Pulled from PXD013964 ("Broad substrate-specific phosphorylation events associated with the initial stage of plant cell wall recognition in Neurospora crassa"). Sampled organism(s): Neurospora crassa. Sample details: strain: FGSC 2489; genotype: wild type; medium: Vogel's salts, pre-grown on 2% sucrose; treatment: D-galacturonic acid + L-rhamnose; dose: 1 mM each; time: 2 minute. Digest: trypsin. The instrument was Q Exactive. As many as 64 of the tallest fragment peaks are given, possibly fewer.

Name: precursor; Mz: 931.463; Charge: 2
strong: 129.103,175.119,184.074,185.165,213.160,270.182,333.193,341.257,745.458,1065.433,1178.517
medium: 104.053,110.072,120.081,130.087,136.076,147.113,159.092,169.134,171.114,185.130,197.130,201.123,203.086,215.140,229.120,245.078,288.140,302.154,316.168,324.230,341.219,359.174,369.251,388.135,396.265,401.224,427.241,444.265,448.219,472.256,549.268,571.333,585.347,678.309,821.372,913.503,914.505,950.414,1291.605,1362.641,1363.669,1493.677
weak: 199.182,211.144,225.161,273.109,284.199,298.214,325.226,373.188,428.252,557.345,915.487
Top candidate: VLGVMALLDEE[+14.0157]ETDWK
Estimated probability: 0.80
Other contenders: another sequence or form (prob. 0.20)
Assignments: 270.182 [b3], 213.160 [b2], 185.165 [a2], 333.193 [y2], 341.257 [a4], 129.103 [y1-H2O], 1065.433 [y8], 1178.517 [y9], 549.268 [y4], 159.092 [imm W], 359.174 [int. GVMA], 316.168 [y2-NH3], 104.053 [imm M], 288.140 [int. GVM], 448.219 [y3], 203.086 [int. MA], 201.123 [int. LD-CO], 147.113 [y1], 1362.641 [y11], 369.251 [b4], 950.414 [y7], 185.130 [int. AL], 1493.677 [y12], 401.224 [int. LGVM], 1291.605 [y10], 229.120 [int. LD], 571.333 [b6], 821.372 [y6], 302.154 [int. VMA], 130.087 [y1-NH3], 171.114 [int. LG], 245.078 [int. DE], 678.309 [y5], 388.135 [int. DEE[+14.0157]], 298.214 [int. ALL], 273.109 [int. EE[+14.0157]]